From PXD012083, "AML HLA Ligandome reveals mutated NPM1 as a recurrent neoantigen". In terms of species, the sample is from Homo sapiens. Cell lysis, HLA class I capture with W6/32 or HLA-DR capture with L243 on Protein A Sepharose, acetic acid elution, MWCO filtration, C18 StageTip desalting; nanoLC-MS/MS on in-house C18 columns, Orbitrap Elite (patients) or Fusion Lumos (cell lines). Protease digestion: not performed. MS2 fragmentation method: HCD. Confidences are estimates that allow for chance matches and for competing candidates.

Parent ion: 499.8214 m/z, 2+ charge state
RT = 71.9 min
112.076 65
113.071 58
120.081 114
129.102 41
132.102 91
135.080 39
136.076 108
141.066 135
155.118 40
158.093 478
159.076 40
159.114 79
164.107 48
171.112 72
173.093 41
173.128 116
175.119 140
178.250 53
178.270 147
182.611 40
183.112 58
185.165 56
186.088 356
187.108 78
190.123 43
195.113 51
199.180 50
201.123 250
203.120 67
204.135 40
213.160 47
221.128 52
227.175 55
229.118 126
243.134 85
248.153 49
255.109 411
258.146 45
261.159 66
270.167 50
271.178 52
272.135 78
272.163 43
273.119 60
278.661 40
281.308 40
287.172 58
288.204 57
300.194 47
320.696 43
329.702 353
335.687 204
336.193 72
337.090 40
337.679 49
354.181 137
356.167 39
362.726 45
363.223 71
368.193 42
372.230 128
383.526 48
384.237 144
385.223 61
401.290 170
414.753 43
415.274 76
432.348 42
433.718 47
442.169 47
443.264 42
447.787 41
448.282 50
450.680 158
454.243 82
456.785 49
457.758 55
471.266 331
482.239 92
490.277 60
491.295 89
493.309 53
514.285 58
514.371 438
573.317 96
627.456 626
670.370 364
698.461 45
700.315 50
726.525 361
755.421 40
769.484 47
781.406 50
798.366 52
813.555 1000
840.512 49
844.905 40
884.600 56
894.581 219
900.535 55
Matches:
1. NASVIIIIR, probability 99%
Modifications: none
Monoisotopic mass: 997.6284 Da
Precursor mass error: -0.2 ppm
Intensity explained: 40%
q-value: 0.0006
Source protein: E3 ubiquitin-protein ligase UBR3 (UBR3, Q6ZT12)
Neutral mass: 997.628 Da
Residues whose order the peaks leave open: none
Fragment annotation:
- 175.12: y1
- 288.20: y2
- 401.29: y3
- 514.37: y4
- 627.46: y5
- 726.53: y6
- 813.56: y7
- 884.60: y8
- 186.09: b2
- 273.12: b3
- 271.18: y2-NH3
- 255.11: b3-H2O
- 354.18: b4-H2O
- 158.09: a2
- 258.15: int. ASV
- 300.19: int. SVI